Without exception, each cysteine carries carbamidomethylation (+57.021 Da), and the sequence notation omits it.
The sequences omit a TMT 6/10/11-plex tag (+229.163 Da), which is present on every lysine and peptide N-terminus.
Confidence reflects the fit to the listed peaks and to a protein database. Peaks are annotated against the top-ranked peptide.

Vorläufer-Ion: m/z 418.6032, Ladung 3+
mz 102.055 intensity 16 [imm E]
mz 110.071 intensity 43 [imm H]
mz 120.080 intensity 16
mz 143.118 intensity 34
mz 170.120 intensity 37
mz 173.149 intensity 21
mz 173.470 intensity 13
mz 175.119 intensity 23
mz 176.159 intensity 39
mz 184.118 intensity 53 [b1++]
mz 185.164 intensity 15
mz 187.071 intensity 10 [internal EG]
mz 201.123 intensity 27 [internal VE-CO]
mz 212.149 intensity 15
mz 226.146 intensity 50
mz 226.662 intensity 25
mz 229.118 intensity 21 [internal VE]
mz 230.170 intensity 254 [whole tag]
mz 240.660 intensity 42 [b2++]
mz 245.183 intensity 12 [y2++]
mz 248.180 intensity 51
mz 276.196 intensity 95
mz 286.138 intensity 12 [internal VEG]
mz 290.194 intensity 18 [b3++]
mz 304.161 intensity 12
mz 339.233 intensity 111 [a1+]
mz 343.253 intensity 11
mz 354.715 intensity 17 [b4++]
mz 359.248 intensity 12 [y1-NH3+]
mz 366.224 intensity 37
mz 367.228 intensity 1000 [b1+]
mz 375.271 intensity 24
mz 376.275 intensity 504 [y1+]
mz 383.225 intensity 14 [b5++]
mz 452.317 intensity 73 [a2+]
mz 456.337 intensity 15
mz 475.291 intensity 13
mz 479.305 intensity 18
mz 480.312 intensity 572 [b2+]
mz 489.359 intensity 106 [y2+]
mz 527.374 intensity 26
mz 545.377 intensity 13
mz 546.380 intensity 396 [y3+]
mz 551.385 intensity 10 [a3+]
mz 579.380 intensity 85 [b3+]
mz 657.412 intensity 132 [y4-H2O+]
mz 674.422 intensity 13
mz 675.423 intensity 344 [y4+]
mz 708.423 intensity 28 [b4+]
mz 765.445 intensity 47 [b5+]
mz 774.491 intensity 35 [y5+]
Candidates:
#1 HIVEGLK (99%)
PTMs: only the fixed ones | Monoisotopic mass: 1252.7909 Da | Precursor error: -2.5 ppm | Intensity explained: 87% | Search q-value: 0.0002 | Organism: Chaetomium thermophilum | Measured neutral mass: 1252.788 Da | Order taken from the database: none

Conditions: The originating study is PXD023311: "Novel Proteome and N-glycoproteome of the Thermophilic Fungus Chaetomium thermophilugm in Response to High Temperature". The sample was taken from Thermochaetoides thermophila. Experimental condition: strain: CGMCC 3.17990; material: mycelium; medium: CCM medium; time: 3 days growth; temperature: 30, 50 and 55 °C mixed in one TMT set; fraction: 10. Enzyme used for proteolysis: trypsin. Fragment spectra were generated by HCD and measured on Q Exactive Plus.